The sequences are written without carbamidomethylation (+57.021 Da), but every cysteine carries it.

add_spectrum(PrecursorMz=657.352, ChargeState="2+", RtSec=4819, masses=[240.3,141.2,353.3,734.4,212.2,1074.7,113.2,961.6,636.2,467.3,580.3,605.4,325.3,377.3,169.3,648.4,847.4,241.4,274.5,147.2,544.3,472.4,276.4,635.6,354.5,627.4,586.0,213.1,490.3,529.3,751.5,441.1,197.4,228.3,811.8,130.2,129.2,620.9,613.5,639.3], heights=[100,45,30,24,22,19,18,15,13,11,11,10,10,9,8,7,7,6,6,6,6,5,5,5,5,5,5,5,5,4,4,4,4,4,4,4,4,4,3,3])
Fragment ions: 147.2 = y1 +K, 276.4 = y2 +E, 377.3 = y3 +T, 490.3 = y4 +L, 605.4 = y5 +D, 734.4 = y6 +E, 961.6 = y8 +NI, 1074.7 = y9 +I, 141.2 = b1 +(carb)-P, 240.3 = b2 +V, 353.3 = b3 +I, 467.3 = b4 +N, 580.3 = b5 +I, 129.2 = y1-18, 130.2 = y1-17, 113.2 = a1, 212.2 = a2, 325.3 = a3, 648.4 = precursor-18^2, 354.5 = b3 13C
Leading candidate: (carb)-PVINIEDLTEK (confidence 85%)
Modifications: carbamylation on the N-terminus
Calculated mass: 1312.6874 Da
Neutral mass: 1312.689 Da
Stretches of unproven order: none

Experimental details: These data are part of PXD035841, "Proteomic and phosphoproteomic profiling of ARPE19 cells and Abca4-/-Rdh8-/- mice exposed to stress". The study covers Homo sapiens and Mus musculus. Experimental condition: genotype: Abca4-/-Rdh8-/- double knockout; material: retina. The proteins were cleaved with trypsin. Run on Orbitrap Fusion Lumos, fragmented with HCD. Fragment masses are of low resolution, good to about 0.5 m/z.